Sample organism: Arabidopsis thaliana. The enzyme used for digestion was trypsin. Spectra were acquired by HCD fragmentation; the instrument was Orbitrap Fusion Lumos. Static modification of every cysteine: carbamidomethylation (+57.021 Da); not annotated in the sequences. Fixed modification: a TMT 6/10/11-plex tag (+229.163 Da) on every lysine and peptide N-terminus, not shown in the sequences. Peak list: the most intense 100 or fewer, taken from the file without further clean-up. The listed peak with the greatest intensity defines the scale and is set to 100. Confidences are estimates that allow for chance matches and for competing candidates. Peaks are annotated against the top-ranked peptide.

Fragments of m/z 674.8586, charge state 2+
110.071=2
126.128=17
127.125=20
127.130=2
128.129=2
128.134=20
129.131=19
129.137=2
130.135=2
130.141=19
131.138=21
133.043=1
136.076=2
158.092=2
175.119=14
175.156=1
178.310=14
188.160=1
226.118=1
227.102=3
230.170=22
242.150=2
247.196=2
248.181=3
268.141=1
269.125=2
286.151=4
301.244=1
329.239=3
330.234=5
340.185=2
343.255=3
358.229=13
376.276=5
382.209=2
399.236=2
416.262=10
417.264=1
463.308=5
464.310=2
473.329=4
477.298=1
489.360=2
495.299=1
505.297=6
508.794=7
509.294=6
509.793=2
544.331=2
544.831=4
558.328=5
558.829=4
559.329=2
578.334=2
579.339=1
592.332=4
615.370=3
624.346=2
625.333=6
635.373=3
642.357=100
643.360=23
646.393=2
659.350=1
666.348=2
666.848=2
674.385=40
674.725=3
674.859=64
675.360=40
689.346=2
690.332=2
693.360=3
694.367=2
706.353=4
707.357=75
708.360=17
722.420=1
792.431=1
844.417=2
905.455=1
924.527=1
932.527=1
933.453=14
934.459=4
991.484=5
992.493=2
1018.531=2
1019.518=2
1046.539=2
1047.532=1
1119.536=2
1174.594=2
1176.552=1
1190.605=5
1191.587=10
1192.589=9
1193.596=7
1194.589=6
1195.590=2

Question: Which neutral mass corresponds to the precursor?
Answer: First m/z − 1.00728, then × 2: 1347.703 Da.

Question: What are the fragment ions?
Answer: 175.119 y1; 416.262 y3; 642.357 y5; 844.417 y7; 991.484 y8; 358.229 b1; 505.297 b2; 592.332 b3; 707.357 b4; 933.453 b6; 1046.539 b7; 1174.594 b8; 158.092 y1-NH3; 286.151 y2-NH3; 399.236 y3-NH3; 624.346 y5-H2O; 625.333 y5-NH3; 689.346 b4-H2O; 690.332 b4-NH3; 330.234 a1; 477.298 a2; 905.455 a6; 666.348 parent-NH3^2; 674.859 parent^2; 227.102 PE internal; 242.150 LQ internal; 340.185 PEL internal; 230.170 intact tag; 126.128 reporter ion; 127.125 reporter ion; 127.130 reporter ion; 128.129 reporter ion; 128.134 reporter ion; 129.131 reporter ion; 129.137 reporter ion; 130.135 reporter ion; 130.141 reporter ion; 131.138 reporter ion; 417.264 y3 13C; 643.360 y5 13C; 666.848 parent-NH3^2 13C; 675.360 parent^2 13C; 708.360 b4 13C; 934.459 b6 13C; 992.493 y8 13C

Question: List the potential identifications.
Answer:
#1 QFSDPELQR: 0.99